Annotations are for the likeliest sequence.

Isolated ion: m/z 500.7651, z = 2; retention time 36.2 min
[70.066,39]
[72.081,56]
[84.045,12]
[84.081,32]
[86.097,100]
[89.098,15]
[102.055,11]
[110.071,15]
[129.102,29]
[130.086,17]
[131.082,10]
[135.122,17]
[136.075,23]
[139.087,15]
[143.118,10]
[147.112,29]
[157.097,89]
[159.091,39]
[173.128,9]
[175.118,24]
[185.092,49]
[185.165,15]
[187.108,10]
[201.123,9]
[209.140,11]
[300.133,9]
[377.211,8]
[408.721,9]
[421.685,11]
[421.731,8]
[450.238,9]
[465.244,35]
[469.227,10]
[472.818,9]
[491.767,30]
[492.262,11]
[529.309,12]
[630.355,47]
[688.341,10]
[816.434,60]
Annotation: 147.112 is y1+ | 529.309 is y4+ | 630.355 is y5+ | 816.434 is y6+ | 408.721 is y6++ | 185.092 is b2+ | 129.102 is y1-H2O+ | 130.086 is y1-NH3+ | 157.097 is a2+ | 70.066 is imm P | 84.045 is imm E-H2O | 84.081 is imm K-NH3 | 102.055 is imm E | 159.091 is imm W
Best candidate: [Delta:H(2)C(2)]-ASWTRPEK
Certainty: speculative, 25%
Precursor neutral mass: 999.516 Da

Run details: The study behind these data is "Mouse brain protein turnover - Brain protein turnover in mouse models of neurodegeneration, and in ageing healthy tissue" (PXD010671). The sample was obtained from Mus musculus. The sample: medium: heavy lysine (13C6-lysine) diet. For digestion, trypsin was used. Precursors were fragmented using HCD; instrument: Q Exactive.